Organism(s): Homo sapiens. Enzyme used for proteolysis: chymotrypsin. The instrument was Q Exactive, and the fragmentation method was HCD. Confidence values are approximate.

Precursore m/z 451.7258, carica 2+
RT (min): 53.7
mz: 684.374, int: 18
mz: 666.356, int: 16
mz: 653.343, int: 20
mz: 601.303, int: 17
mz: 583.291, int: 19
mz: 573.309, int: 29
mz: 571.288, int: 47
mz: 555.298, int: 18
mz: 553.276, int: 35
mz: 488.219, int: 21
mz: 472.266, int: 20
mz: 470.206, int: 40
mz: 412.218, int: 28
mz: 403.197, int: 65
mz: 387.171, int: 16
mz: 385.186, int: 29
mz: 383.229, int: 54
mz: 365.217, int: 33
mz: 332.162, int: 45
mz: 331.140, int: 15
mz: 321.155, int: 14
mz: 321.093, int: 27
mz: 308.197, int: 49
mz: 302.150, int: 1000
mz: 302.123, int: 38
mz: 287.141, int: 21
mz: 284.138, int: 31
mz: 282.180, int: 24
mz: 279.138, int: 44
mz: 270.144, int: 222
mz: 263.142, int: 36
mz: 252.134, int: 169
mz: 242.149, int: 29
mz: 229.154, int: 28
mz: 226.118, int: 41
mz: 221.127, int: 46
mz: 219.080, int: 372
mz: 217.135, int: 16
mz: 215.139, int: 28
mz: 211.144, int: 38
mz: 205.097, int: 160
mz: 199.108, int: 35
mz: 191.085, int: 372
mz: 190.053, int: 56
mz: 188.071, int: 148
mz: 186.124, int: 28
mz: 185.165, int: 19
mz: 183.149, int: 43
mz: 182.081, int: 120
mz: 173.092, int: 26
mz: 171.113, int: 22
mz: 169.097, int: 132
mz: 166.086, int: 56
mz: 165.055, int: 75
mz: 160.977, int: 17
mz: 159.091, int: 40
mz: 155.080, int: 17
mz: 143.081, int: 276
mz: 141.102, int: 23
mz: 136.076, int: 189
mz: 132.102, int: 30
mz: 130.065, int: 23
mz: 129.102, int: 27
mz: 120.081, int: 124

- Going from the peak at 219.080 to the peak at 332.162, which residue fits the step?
  The two peaks differ by 113.082; this matches leucine or isoleucine (L/I), residue mass 113.084.

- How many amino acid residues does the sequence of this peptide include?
  8 residues long.

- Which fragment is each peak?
  y1 +W at 205.10 | y2 +P at 302.15 | y3 +T at 403.20 | y5 +PA at 571.29 | y6 +L at 684.37 | b2 +SM at 219.08 | b3 +L at 332.16 | b6 +PAT at 601.30 | y2-18 at 284.14 | y3-18 at 385.19 | y5-18 at 553.28 | y6-18 at 666.36 | b6-18 at 583.29 | a2 at 191.09 | a6 at 573.31 | internal-PA-28 at 141.10 | internal-AT-18 at 155.08 | internal-PA at 169.10 | internal-TP-28 at 171.11 | internal-AT at 173.09 | internal-LP-28 at 183.15 | internal-TP at 199.11 | internal-LP at 211.14 | internal-PAT-18 at 252.13 | internal-PAT at 270.14 | internal-LPA at 282.18 | internal-LPAT at 383.23 | immonium W at 159.09

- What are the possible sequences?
  1. SMLPATPW (99%)

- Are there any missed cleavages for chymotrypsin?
  Zero missed sites.

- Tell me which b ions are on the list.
  b2, b3 and b6.